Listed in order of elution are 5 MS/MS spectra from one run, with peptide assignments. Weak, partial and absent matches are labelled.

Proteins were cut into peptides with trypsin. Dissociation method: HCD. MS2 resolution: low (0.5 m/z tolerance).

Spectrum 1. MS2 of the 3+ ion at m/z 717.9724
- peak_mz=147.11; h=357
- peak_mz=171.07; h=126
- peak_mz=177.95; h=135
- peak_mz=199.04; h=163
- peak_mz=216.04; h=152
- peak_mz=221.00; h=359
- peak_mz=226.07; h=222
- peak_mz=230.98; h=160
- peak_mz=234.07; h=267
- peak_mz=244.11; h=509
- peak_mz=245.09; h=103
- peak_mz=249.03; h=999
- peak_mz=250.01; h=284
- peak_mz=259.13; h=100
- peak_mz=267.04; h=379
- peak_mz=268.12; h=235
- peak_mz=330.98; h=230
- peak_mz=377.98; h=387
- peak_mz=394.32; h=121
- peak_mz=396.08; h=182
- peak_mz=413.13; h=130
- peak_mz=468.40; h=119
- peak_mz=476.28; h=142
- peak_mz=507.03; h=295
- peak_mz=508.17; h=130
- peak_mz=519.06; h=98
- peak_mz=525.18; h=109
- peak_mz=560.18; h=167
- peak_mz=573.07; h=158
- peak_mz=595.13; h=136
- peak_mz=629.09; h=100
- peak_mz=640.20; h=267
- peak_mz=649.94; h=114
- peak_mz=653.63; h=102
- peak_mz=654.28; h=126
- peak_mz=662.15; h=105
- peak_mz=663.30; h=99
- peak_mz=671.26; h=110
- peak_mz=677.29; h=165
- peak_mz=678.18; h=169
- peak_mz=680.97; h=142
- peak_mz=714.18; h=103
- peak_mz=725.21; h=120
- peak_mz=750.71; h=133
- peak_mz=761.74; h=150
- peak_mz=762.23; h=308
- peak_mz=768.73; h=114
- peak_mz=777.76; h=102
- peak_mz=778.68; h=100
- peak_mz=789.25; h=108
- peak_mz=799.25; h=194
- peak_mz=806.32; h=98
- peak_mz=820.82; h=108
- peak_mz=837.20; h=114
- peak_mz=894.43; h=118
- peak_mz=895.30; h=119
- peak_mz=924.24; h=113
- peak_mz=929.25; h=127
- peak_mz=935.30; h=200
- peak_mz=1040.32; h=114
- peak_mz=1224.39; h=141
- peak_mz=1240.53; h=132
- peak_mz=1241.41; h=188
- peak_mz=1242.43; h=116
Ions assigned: 147.11 y(1) +K | 244.11 y(2) +P | 595.13 y(5) +TYS | 924.24 y(8) +AEE | 1241.41 y(10) +EM[Carbamidomethyl] | 267.04 b(2) +EH | 396.08 b(3) +E | 525.18 b(4) +E | 1040.32 b(9) | 226.07 y(2)-H2O | 249.03 b(2)-H2O | 377.98 b(3)-H2O | 820.82 b(14)-H2O++ | 1242.43 y(10) M+1
Candidate: EHEEPTTSEM[Carbamidomethyl]AEETYSPK
ID confidence: 0.45
Alternative assignments: EHEEPTTSEMAEE[Carbamidomethyl]TYSPK [0.10]; EHEEPTTSEMAE[Carbamidomethyl]ETYSPK [0.10]; none of these [0.35]
The peaks do not settle the modification site.

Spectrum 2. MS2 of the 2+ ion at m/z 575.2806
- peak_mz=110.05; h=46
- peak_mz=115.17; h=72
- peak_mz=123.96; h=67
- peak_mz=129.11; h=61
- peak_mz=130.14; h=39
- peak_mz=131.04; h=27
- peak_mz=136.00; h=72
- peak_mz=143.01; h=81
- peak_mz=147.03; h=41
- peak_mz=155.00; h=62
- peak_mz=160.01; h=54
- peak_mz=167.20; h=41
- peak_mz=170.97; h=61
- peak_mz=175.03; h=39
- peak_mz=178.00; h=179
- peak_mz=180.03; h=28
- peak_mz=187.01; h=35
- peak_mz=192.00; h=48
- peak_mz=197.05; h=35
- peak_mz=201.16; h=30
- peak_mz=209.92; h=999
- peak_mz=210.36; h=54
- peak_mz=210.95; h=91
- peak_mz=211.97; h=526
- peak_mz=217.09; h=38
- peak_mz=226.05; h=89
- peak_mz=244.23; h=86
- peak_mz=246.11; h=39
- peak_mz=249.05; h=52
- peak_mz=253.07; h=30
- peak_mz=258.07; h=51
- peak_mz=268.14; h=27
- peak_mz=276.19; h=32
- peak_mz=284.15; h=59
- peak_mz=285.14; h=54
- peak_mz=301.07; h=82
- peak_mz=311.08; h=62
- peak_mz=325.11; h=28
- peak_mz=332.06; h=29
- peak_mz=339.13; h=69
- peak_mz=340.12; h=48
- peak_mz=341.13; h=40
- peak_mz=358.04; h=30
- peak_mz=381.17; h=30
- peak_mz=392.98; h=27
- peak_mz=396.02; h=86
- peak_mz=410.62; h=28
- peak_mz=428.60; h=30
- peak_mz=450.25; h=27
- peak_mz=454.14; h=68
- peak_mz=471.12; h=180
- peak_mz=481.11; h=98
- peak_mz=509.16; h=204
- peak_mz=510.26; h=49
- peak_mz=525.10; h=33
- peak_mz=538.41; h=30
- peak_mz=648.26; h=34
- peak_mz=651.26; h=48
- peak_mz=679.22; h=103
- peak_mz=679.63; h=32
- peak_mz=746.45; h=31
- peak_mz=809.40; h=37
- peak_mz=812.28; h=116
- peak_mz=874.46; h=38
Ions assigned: -
Candidate: unidentified

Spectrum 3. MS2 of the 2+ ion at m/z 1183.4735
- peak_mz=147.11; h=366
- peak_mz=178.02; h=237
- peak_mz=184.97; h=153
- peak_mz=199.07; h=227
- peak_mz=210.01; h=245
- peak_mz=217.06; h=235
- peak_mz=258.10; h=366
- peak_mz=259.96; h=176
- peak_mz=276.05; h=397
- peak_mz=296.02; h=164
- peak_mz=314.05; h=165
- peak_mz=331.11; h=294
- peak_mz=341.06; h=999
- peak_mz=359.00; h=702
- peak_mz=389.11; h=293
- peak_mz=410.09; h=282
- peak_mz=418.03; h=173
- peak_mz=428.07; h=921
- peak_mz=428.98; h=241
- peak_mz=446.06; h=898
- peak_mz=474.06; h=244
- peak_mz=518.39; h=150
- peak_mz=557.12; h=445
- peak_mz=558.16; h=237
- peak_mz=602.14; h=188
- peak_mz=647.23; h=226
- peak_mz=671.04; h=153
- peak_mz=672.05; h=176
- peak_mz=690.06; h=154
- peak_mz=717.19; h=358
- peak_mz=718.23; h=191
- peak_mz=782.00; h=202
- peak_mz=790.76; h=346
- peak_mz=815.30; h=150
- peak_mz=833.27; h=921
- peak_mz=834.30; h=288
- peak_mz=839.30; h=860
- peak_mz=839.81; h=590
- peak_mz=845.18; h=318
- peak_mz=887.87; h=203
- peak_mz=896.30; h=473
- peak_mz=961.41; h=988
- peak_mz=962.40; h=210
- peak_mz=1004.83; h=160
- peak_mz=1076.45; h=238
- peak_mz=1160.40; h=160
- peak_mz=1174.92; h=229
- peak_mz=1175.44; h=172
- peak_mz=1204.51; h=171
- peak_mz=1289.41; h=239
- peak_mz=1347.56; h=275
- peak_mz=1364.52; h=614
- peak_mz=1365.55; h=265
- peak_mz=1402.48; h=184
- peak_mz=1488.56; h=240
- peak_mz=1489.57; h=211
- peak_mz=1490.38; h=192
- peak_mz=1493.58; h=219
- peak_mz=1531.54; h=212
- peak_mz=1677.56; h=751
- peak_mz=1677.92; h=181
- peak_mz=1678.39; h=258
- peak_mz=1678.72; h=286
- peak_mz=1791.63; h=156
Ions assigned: 147.11 y(1) +K | 276.05 y(2) +E | 389.11 y(3) +L | 518.39 y(4) +E | 647.23 y(5) +E | 833.27 y(7) +GE | 961.41 y(8) +K | 1076.45 y(9) +D | 1204.51 y(10) +Q | 1364.52 y(11) +C[Carbamidomethyl] | 1493.58 y(12) +E | 790.76 y(13)++ +S | 1677.56 y(14) +P | 839.30 y(14)++ | 1791.63 y(15) +N | 896.30 y(15)++ | 1004.83 y(17)++ +SE | 359.00 b(3) +C[Pyro-carbamidomethyl]SQ | 446.06 b(4) +S | 258.10 y(2)-H2O | 815.30 y(7)-H2O | 1347.56 y(11)-NH3 | 341.06 b(3)-H2O | 428.07 b(4)-H2O | 557.12 b(5)-H2O | 671.04 b(6)-H2O | 672.05 b(6)-NH3 | 331.11 a(3) | 418.03 a(4) | 845.18 a(8) | 834.30 y(7) M+1 | 962.40 y(8) M+1 | 1365.55 y(11) M+1
Candidate: C[Pyro-carbamidomethyl]SQSENPSEC[Carbamidomethyl]QDKGEEELEK
ID confidence: 0.70
Alternative assignments: none of these [0.30]

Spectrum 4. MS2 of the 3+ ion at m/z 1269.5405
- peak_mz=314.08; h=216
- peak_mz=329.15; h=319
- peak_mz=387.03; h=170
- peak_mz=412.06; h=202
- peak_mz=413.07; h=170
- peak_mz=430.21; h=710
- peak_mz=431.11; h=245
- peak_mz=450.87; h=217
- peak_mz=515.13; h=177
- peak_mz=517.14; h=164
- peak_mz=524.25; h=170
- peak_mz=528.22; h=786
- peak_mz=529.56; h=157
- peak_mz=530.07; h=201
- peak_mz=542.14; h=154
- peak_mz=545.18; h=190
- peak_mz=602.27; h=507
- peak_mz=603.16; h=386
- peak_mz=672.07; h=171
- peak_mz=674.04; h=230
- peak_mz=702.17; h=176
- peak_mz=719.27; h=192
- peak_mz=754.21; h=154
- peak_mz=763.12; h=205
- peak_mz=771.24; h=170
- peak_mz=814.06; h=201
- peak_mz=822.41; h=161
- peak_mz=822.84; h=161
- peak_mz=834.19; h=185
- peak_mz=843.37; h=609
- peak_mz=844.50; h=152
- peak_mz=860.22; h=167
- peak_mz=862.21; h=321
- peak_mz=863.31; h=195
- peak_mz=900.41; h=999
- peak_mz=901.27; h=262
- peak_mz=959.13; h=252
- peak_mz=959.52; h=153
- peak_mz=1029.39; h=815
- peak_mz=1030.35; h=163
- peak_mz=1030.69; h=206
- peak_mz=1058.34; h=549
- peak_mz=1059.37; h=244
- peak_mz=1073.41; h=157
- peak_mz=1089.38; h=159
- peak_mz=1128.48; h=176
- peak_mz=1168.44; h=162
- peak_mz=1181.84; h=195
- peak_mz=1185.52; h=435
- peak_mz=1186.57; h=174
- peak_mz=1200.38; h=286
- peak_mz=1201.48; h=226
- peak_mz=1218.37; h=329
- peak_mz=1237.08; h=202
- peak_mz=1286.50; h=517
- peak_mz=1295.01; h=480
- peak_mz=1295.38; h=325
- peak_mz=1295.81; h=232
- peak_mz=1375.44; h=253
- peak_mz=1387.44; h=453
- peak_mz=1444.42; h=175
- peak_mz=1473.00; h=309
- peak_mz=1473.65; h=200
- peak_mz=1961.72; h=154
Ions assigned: 329.15 y(3) +GPR | 430.21 y(4) +T | 545.18 y(5) +D | 602.27 y(6) +G | 843.37 y(8) +P[Oxidation]K | 900.41 y(9) +G | 450.87 y(9)++ | 1029.39 y(10) +E | 515.13 y(10)++ | 1128.48 y(11) +V | 1185.52 y(12) +G | 1286.50 y(13) +T | 1387.44 y(14) +T | 822.84 y(16)++ +QE | 1961.72 y(19) +TTD | 1181.84 y(23)++ | 1295.01 y(25)++ +PE | 1375.44 y(26)++ +C[Carbamidomethyl] | 1473.00 y(28)++ +PV | 542.14 b(5) | 702.17 b(6) +C[Carbamidomethyl] | 862.21 b(7) +C[Carbamidomethyl] | 1058.34 b(9) +PV | 1218.37 b(10) +C[Carbamidomethyl] | 1444.42 b(12) +PE | 412.06 y(4)-H2O | 1168.44 y(12)-NH3 | 524.25 b(5)-H2O | 1200.38 b(10)-H2O | 834.19 a(7) | 1089.38 y(21)++ or y(30)+++ | 431.11 y(4) M+1 | 844.50 y(8) M+1 | 863.31 b(7) M+1 | 901.27 y(9) M+1 | 1030.35 y(10) M+1 | 1059.37 b(9) M+1 | 1186.57 y(12) M+1 | 1201.48 b(10)-H2O M+1
Candidate: VPTDEC[Carbamidomethyl]C[Carbamidomethyl]PVC[Carbamidomethyl]PEGQESTTDQETTGVEGP[Oxidation]KGDTGPR
ID confidence: 0.65
Alternative assignments: none of these [0.35]

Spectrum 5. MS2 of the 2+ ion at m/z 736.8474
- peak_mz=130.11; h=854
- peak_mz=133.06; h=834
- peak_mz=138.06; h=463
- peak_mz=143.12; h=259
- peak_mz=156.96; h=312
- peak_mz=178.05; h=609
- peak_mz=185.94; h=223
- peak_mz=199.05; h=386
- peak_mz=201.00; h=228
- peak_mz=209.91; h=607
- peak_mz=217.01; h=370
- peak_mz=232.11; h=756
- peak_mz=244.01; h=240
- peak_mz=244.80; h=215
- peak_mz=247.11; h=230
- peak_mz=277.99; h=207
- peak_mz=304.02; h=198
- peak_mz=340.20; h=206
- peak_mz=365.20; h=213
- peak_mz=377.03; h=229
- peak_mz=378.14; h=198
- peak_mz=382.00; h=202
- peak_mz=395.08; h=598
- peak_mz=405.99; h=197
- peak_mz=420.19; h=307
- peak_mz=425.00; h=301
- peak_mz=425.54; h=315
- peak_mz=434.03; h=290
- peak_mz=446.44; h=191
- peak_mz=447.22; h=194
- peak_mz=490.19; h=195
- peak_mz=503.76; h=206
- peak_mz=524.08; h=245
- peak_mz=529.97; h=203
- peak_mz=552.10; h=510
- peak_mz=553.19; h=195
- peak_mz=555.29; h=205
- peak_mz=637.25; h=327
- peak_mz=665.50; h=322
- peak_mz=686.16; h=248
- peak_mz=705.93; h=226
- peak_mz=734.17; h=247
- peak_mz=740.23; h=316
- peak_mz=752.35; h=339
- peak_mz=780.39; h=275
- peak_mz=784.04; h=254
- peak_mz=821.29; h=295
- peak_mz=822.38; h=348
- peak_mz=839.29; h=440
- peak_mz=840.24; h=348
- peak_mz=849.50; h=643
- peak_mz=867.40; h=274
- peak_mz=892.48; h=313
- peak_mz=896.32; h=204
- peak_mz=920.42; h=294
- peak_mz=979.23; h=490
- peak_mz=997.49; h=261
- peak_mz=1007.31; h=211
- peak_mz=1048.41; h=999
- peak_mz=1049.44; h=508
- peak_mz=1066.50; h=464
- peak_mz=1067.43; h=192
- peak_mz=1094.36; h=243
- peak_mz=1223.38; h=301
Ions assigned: 133.06 y(1) +N | 232.11 y(2) +V | 201.00 b(2) +IS | 395.08 b(3) +H[Carbamidomethyl] | 524.08 b(4) +E | 637.25 b(5) +L | 752.35 b(6) +D | 839.29 b(7) +S | 420.19 b(7)++ | 821.29 b(7)-H2O | 920.42 b(8)-H2O | 997.49 a(9)
Candidate: ISH[Carbamidomethyl]ELDSVSSEVN
ID confidence: 0.60
Alternative assignments: [Carbamidomethyl]-ISHELDSVSSEVN [0.15]; none of these [0.25]
The peaks do not settle the modification site.